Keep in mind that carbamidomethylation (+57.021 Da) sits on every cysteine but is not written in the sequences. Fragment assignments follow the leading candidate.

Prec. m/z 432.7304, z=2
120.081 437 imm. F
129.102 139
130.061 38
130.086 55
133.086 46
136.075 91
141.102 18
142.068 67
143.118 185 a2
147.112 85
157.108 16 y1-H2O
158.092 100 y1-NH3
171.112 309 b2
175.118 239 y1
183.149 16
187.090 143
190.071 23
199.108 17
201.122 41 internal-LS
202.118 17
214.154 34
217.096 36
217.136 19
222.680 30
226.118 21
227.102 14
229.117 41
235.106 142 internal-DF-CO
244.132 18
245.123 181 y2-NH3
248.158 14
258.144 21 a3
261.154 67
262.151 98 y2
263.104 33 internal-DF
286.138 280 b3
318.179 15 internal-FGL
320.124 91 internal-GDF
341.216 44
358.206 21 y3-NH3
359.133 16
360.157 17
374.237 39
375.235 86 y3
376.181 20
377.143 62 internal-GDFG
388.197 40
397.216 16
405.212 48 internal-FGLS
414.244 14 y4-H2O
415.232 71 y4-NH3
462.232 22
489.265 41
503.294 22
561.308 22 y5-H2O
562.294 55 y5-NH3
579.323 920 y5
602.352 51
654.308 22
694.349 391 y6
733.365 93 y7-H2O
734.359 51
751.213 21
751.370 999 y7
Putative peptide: LGDFGLSR
Assignment confidence: 99%
Modified residues: none
Monoisotopic mass: 863.4501 Da
Error: -4.5 ppm
Matched intensity: 77%
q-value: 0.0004
Neutral mass: 863.446 Da
Order not fixed by the main ion series: F4-G5

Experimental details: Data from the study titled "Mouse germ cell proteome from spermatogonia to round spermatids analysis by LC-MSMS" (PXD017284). organism=Mus musculus. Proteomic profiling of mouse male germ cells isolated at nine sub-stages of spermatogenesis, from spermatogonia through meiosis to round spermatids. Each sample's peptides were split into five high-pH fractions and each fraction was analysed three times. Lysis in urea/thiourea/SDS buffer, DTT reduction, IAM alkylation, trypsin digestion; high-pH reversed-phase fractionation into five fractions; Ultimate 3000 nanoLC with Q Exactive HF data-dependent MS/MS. The sample: material: male germ cells; fraction: fraction 3. The peptides result from digestion with trypsin. The instrument in this experiment was Q Exactive HF; ions were fragmented by HCD.